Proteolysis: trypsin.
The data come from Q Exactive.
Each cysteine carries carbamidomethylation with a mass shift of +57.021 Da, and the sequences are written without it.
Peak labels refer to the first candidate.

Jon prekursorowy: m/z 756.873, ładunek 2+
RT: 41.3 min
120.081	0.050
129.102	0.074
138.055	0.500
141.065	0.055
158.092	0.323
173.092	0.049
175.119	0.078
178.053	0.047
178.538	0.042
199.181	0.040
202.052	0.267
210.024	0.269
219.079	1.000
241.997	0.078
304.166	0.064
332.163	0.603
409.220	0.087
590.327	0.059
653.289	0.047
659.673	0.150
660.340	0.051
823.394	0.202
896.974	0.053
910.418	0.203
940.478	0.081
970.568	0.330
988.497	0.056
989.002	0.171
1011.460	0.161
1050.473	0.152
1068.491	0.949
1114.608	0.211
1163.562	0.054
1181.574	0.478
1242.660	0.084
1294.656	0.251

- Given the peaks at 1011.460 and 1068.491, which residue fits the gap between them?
  They sit 57.031 apart, and that matches glycine (G) (residue mass 57.021).

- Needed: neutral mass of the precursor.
  Taking the proton mass 1.00728 off the m/z and then multiplying by 2 gives 1511.731 Da.

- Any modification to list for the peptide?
  Yes. Reportable: oxidation on M2.

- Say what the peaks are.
  y1 +R = 175.12, y3 +AY = 409.22, y5 +ED = 653.29, y7 +GI = 823.39, y8 +S = 910.42, y9 +T = 1011.46, y10 +G = 1068.49, y11 +L = 1181.57, y12 +I = 1294.66, b2 +AM(ox) = 219.08, b3 +I = 332.16, y1-NH3 = 158.09, y10-H2O = 1050.47, y11-H2O = 1163.56, a3 = 304.17

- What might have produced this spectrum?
  AM(ox)ILGTSGIEDAYR (99%)

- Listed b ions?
  b2 and b3.